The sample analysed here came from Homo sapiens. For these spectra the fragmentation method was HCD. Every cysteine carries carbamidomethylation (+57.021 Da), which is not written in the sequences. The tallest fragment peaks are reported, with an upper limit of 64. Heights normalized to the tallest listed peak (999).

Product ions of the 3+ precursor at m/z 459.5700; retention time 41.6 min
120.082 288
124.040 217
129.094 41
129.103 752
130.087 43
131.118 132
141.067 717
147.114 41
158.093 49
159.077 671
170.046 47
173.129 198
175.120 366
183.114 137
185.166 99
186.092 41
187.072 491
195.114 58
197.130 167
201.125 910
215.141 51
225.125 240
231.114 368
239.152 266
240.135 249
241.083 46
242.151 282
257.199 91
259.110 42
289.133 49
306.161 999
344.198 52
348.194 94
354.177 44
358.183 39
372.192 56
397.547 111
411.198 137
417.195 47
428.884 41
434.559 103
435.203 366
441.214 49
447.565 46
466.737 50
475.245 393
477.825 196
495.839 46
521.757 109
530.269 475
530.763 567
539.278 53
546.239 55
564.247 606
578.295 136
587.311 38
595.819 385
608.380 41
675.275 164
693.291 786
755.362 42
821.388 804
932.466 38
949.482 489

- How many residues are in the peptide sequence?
  Residues: 11.

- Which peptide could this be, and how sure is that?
  GELQKKEEEMR, probability 99%

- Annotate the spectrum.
  158.093 (y1-NH3), 159.077 (a2), 175.120 (y1), 187.072 (b2), 242.151 (int LQ), 257.199 (int KK), 289.133 (y2-NH3), 306.161 (y2), 397.547 (y9+++), 411.198 (y6++), 417.195 (y3-H2O), 435.203 (y3), 475.245 (y7++), 530.269 (y8-H2O++), 530.763 (y8-NH3++), 539.278 (y8++), 546.239 (y4-H2O), 564.247 (y4), 595.819 (y9++), 675.275 (y5-H2O), 693.291 (y5), 821.388 (y6), 949.482 (y7)